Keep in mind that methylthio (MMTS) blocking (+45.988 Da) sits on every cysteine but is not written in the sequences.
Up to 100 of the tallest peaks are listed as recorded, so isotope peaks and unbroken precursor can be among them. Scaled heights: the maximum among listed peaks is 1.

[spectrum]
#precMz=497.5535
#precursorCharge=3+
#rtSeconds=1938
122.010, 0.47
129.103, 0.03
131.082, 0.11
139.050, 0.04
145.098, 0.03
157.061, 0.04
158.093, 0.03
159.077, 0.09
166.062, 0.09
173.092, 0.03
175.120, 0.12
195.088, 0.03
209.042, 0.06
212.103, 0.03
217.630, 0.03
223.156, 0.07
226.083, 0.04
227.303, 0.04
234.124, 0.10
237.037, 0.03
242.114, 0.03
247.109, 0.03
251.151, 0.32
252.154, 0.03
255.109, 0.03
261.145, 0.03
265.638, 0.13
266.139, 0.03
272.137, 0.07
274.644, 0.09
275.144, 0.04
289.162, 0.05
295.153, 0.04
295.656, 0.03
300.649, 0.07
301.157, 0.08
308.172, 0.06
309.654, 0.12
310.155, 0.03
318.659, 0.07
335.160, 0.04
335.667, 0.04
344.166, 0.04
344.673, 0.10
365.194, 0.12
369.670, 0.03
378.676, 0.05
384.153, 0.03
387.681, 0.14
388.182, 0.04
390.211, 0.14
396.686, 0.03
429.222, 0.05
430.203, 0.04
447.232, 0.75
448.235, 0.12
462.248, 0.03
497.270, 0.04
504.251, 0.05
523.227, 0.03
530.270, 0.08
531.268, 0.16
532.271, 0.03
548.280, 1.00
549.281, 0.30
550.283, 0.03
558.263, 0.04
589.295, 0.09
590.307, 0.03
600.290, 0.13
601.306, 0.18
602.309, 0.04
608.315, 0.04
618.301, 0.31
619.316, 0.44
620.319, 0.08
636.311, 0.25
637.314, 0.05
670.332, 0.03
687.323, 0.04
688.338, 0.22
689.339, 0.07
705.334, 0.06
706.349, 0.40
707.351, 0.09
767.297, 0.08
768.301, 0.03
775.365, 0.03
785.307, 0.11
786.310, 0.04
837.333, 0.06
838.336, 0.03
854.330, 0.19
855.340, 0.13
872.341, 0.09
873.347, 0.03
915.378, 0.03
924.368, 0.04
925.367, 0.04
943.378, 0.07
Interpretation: LHGGPSSCSATGTNR (prob. 99%)
Modifications: only the fixed ones; Error: -1.0 ppm; Explained intensity: 79%; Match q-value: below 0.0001; Protein: Protease 1 (P15636); Position in protein: 414-428; Taxon: Achromobacter lyticus; Neutral mass: 1489.639 Da; Termini: one end was not made by the enzyme
Peak assignments: 131.082 internal SA-28, 145.098 internal AT-28, 158.093 y1-17, 159.077 internal SA, 173.092 internal AT, 175.120 y1, 195.088 internal HG, 209.042 internal SC-28, 212.103 internal GGP, 223.156 a2, 237.037 internal SC, 242.114 internal GPS, 251.151 b2, 252.154 b2 13C, 265.638 y5-18^2+, 266.139 y5-18^2+ 13C, 272.137 y2-17, 274.644 y5^2+, 275.144 y5^2+ 13C, 289.162 y2, 301.157 y6-18^2+, 308.172 b3, 309.654 b7-18^2+, 310.155 b7-18^2+ 13C, 318.659 b7^2+, 344.673 y7-18^2+, 365.194 b4, 384.153 b8-18^2+, 390.211 y3, 429.222 y4-18, 430.203 y4-17, 447.232 y4, 448.235 y4 13C, 462.248 b5, 530.270 y5-18, 531.268 b6-18, 532.271 b6-18 13C, 548.280 y5, 549.281 y5 13C, 550.283 y5 13C2, 601.306 y6-18, 602.309 y6-18 13C, 608.315 a7, 618.301 b7-18, 619.316 y6, 620.319 y6 13C, 636.311 b7, 637.314 b7 13C, 688.338 y7-18, 689.339 y7-18 13C, 706.349 y7, 707.351 y7 13C, 767.297 b8-18, 768.301 b8-18 13C, 785.307 b8, 786.310 b8 13C, 837.333 y8-18, 838.336 y8-18 13C, 854.330 b9-18, 855.340 b9-18 13C, 872.341 b9, 873.347 b9 13C, 915.378 a10, 924.368 y9-18, 925.367 b10-18, 943.378 b10

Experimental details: This one is from Arabidopsis thaliana. Sample conditions: strain: Col-0; material: seedlings, 7-day-old; extract: streptavidin pull-down of biotinylated proteins, on-bead trypsin digest. Digestion enzyme: trypsin. Instrument and fragmentation method: Orbitrap Exploris 480, HCD.